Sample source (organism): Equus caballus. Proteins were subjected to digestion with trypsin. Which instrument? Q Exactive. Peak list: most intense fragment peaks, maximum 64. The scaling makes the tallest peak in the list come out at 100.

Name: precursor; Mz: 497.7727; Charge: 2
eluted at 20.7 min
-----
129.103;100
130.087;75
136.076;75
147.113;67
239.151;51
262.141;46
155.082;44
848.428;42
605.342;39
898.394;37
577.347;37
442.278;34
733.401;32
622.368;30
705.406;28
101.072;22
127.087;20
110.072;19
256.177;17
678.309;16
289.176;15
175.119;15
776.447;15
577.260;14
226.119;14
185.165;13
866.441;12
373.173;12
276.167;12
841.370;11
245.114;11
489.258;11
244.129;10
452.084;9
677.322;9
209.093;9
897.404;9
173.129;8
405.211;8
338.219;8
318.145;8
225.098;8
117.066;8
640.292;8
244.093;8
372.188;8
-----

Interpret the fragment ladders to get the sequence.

The precursor m/z of 497.7727 at charge 2+ translates to a neutral mass of 993.531 Da.

The y ladder begins at 19.018 (water plus a proton) and is read from the C-terminus:
y1 147.113: +128.095 = K
y2 262.141: +115.028 = D
y(n) 640.292: +378.151 = a stretch that the mass alone does not identify
The gap from the last y ion to the whole peptide (MH+) is 354.25, which corresponds to a stretch that the mass alone does not identify

We read the b series from the N-terminus, starting from a proton (1.007):
b2 256.177: +255.170 = perhaps R + V (order unknown)
b4 442.278: +186.101 = perhaps S + V (order unknown)
b5 605.342: +163.064 = Y
b6 733.401: +128.059 = Q
b7 848.428: +115.027 = D
End of the b ladder to MH+ - H2O: 128.10 = K

Given the precursor mass, the b ion at 256.177 and the y ion at 640.292 break bonds that are 99.08 apart: V
Given the precursor mass, the b ion at 442.278 and the y ion at 640.292 break bonds that are 87.02 apart: S

Partial sequence: <255.170>VSYQDK.

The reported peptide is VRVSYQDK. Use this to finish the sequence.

255.170 Da is VR, whose residues add up to 255.170.
Total: 993.524 Da calculated, 993.531 Da from the precursor.

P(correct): 0.99
Fragment annotation:
y1-18 129.10
y1-17 130.09
Imm-Y 136.08
y1 147.11
b2-17 239.15
y2 262.14
b7 848.43
b5 605.34
a5 577.35
b4 442.28
b6 733.40
a6 705.41
Imm-Q 101.07
b2 256.18
y3-17 373.17
y2-17 245.11
prec-17^2 489.26
y2-18 244.13
b3-17 338.22
y5 640.29
int(QD) 244.09
y3-18 372.19